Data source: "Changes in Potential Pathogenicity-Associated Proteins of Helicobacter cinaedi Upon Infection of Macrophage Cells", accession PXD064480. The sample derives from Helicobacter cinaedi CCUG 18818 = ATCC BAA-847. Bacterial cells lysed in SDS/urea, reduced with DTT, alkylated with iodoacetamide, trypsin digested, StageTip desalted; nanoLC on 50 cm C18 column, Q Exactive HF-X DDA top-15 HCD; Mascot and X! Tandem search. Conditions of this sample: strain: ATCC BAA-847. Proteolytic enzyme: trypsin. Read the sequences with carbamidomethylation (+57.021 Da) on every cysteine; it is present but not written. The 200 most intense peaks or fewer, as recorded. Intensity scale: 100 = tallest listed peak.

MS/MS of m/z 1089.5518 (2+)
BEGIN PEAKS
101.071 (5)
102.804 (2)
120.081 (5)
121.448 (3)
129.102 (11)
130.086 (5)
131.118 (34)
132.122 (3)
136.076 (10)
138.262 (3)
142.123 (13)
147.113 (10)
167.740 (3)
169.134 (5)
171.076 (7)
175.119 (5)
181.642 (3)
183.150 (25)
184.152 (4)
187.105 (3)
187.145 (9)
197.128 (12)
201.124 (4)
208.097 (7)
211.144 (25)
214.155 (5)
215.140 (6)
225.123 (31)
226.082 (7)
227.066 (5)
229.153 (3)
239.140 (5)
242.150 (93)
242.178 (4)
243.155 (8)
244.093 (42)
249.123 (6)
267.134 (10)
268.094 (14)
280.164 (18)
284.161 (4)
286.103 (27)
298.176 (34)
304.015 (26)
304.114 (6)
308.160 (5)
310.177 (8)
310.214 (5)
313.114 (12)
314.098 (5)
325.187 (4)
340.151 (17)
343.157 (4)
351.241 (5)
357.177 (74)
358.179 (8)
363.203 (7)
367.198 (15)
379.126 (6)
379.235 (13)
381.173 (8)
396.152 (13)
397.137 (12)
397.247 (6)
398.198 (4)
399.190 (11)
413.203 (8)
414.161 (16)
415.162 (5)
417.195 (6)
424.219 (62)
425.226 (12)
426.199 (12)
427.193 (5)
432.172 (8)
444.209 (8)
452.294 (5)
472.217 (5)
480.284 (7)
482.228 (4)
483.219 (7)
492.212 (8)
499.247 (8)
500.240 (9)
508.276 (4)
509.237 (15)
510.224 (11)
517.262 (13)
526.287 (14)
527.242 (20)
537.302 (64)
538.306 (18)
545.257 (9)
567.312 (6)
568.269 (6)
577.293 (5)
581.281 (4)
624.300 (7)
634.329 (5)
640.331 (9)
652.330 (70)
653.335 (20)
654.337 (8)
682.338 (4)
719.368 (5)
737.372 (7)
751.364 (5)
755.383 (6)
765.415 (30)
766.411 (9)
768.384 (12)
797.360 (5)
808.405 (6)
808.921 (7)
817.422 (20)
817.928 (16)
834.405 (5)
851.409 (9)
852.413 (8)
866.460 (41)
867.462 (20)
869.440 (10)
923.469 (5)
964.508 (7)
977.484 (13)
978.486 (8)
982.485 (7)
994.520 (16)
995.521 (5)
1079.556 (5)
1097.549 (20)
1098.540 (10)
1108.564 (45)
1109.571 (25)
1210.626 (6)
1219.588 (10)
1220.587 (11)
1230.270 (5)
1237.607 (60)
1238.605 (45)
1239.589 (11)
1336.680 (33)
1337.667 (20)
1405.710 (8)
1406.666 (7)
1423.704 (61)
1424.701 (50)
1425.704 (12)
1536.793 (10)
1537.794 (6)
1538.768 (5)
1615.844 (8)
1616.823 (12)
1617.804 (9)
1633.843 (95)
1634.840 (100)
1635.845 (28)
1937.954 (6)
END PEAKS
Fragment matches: y1 +K (147.113) | y2 +Y (310.177) | y3 +G (367.198) | y4 +G (424.219) | y5 +L (537.302) | y6 +D (652.330) | y7 +I (765.415) | y8 +T (866.460) | y9 +Q (994.520) | y10 +N (1108.564) | y11 +E (1237.607) | y12 +V (1336.680) | y13 +S (1423.704) | y14 +L (1536.793) | y15 +P (1633.843) | y15^2 (817.422) | b2 +LQ (242.150) | b3 +D (357.177) | b4 +S (444.209) | b5 +T (545.257) | y1-H2O (129.102) | y1-NH3 (130.086) | y11-H2O (1219.588) | y11-NH3 (1220.587) | y15-H2O (1615.844) | y15-NH3 (1616.823) | b2-NH3 (225.123) | b3-NH3 (340.151) | b4-H2O (426.199) | b5-H2O (527.242) | b6-H2O (624.300) | a2 (214.155) | a5 (517.262) | internal PL-CO (183.150) | internal TI-CO (187.145) | internal TI-H2O (197.128) | internal LS (201.124) | internal PL (211.144) | internal TI (215.140) | internal QD (244.093) | internal PLS-H2O (280.164) | internal DST-H2O (286.103) | internal PLS (298.176) | internal DST (304.114) | internal PLSV (397.247) | internal QDST (432.172) | internal PLSVE (526.287) | internal PLSVEN (640.331) | immonium Q (101.071) | immonium Y (136.076) | internal PL-CO+i (184.152) | b2+i (243.155) | b3+i (358.179) | y4+i (425.226) | y5+i (538.306) | y6+i (653.335) | y6+2i (654.337) | y7+i (766.411) | y15^2+i (817.928) | y8+i (867.462) | y9+i (995.521) | y10+i (1109.571) | y11+i (1238.605) | y13+i (1424.701) | y13+2i (1425.704) | y14+i (1537.794) | y15+i (1634.840) | y15+2i (1635.845)
Peptide candidates:
1. LQDSTPLSVENQTIDLGGYK (near certain)
Formula: C94H152N24O35 | Calculated monoisotopic mass: 2177.0852 Da | Error: +1.8 ppm | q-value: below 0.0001 | Organism: Helicobacter cinaedi